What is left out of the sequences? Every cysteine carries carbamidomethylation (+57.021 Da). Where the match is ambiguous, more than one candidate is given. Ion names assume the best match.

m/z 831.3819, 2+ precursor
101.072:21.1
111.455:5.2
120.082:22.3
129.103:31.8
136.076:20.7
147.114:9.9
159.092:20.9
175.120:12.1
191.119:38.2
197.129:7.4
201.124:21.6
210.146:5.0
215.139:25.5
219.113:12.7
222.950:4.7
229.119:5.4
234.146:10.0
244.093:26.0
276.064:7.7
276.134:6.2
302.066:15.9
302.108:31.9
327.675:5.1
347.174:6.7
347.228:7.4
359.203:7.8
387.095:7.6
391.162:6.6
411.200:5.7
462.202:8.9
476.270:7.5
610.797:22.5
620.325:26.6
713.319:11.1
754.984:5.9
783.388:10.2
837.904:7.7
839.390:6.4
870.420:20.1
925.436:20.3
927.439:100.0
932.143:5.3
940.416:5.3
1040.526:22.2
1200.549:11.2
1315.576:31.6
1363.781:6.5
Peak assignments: y1 147.114, y2 234.146, y3 347.228, y4 476.270, y6 620.325, y7 783.388, y8 870.420, y9 927.439, y10 1040.526, y11 1200.549, y12 1315.576, b2 219.113, b3 347.174, b4 462.202, y1-18 129.103, y13-18(2+) 713.319, a2 191.119, IS internal 201.124, QD internal 244.093, DC internal 276.064, FQ internal 276.134, FQD internal 391.162, immonium Q 101.072, immonium F 120.082, immonium Y 136.076
First choice: AFQDCIGSYGSEISK
ID confidence: 0.90
Runners-up: -
Modifications: only the fixed ones | Calculated mass: 1660.7403 Da | Mass error: +5.4 ppm

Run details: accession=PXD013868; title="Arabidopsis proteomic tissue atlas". Biological source: Arabidopsis thaliana. The digest was prepared with trypsin. The instrument was Q Exactive HF, and the fragmentation method was HCD.